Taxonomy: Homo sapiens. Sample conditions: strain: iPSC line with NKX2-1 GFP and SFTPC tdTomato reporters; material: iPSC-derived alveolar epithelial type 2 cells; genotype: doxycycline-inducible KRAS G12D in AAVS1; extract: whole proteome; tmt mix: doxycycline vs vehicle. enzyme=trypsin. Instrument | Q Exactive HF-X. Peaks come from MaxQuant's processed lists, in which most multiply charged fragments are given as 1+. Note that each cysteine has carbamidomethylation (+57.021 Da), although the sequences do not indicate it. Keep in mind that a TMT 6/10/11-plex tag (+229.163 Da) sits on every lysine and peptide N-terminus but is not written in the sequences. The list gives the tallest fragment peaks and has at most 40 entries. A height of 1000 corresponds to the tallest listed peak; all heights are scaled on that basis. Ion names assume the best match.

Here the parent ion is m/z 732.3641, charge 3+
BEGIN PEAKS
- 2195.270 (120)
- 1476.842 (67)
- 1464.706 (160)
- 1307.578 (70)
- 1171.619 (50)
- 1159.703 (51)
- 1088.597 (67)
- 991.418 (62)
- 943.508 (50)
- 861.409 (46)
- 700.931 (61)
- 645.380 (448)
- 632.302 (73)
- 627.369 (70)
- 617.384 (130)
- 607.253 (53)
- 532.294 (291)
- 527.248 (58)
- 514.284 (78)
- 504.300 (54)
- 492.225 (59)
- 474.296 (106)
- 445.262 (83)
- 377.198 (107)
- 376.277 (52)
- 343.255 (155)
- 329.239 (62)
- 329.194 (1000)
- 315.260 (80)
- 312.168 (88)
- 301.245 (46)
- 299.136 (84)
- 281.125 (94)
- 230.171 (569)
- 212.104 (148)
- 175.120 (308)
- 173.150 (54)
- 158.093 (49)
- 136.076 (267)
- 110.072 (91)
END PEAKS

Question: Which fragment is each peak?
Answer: immonium Y at 136.076, y1-NH3 at 158.093, y1 at 175.120, PN internal at 212.104, intact tag at 230.171, PNS-H2O internal at 281.125, PNS internal at 299.136, y3-NH3 at 312.168, y3 at 329.194, b2 at 445.262, a3 at 504.300, b3-H2O at 514.284, PNSLD internal at 527.248, b3 at 532.294, a4 at 617.384, b4-H2O at 627.369, y6 at 632.302, b4 at 645.380, y8 at 861.409, b7 at 943.508, b9 at 1171.619

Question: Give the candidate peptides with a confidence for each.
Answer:
1. SQSLPNSLDYTQTSDPGR [99%]

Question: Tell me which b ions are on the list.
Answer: b2, b3, b4, b7 and b9.

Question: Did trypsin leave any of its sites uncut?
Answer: No, none.

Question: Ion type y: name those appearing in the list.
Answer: y1, y3, y6 and y8.